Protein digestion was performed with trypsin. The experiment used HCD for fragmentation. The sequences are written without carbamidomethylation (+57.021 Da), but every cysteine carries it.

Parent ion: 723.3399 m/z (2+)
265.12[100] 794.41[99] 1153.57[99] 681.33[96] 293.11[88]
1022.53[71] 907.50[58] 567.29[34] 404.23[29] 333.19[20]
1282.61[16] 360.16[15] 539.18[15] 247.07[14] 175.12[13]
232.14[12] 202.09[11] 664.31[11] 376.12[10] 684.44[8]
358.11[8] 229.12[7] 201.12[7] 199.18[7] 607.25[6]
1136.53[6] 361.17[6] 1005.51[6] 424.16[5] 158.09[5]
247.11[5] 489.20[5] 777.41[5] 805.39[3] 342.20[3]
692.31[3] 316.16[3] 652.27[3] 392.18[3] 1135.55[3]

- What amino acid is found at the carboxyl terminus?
  Residue: arginine (R).

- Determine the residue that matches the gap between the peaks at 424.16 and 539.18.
  A gap of 115.02 fits aspartate (D), residue mass 115.03.

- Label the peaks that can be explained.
  158.09 y1-17
175.12 y1
201.12 internal DL-28
229.12 internal DL
232.14 y2
247.07 internal MD
265.12 a2
293.11 b2
316.16 y3-17
333.19 y3
342.20 internal DLL
358.11 internal EMD-18
360.16 internal MDL
376.12 internal EMD
404.23 y4
424.16 b3
489.20 internal EMDL
539.18 b4
567.29 y5
652.27 b5
664.31 y6-17
681.33 y6
794.41 y7
907.50 y8
1022.53 y9
1135.55 y10-18
1136.53 y10-17
1153.57 y10
1282.61 y11

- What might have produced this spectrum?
  YEMDLLNYATGR
How sure: 0.99

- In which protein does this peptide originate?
  Cysteine desulfurase (csdB, Q6MRA3, Bdellovibrio bacteriovorus), residues 307 to 318.

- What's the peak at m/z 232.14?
  The identity of the m/z 232.14 peak is y2: the last 2 residues (GR), charge 1+.

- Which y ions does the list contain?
  y1, y2, y3, y4, y5, y6, y7, y8, y9, y10 and y11.

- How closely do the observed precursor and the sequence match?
  The m/z should be 723.3401 in theory, so the error is -0.3 ppm.